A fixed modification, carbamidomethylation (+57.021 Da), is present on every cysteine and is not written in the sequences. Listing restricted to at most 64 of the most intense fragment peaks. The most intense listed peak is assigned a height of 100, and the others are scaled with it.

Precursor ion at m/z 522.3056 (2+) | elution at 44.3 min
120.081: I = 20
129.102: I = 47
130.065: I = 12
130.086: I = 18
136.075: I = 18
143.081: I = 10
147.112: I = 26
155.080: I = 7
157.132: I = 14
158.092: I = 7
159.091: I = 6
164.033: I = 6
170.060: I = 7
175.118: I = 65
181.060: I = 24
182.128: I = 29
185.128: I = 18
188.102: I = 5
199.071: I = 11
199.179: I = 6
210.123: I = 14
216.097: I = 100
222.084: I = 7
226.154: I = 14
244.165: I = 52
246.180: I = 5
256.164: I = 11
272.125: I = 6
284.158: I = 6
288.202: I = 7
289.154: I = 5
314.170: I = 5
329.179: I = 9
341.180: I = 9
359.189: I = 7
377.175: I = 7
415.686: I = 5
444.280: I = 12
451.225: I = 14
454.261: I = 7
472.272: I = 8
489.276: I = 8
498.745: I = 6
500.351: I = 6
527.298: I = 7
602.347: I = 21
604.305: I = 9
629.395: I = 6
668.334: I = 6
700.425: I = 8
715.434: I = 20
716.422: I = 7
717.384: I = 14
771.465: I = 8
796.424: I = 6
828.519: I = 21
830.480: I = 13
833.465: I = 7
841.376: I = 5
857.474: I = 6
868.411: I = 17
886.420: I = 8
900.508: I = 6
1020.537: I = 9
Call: SQILSGTLPK (0.60); or SQLLSGTLPK (0.35)
Measured neutral mass: 1042.597 Da
Labelled peaks for the leading candidate: 147.112 is y1 | 244.165 is y2 | 602.347 is y6 | 715.434 is y7 | 828.519 is y8 | 216.097 is b2 | 329.179 is b3 | 129.102 is y1-H2O | 130.086 is y1-NH3 | 226.154 is y2-H2O | 199.071 is b2-NH3 | 188.102 is a2 | 359.189 is internal-LSGT

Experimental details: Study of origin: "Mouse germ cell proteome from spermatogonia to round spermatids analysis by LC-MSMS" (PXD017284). The origin of the sample is Mus musculus. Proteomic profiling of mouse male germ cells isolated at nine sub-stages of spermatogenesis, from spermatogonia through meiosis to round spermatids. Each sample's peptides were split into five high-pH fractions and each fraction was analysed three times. Sample conditions: material: male germ cells; fraction: fraction 4. Proteins were proteolysed with trypsin. Instrument used: Q Exactive HF. Fragmentation used: HCD.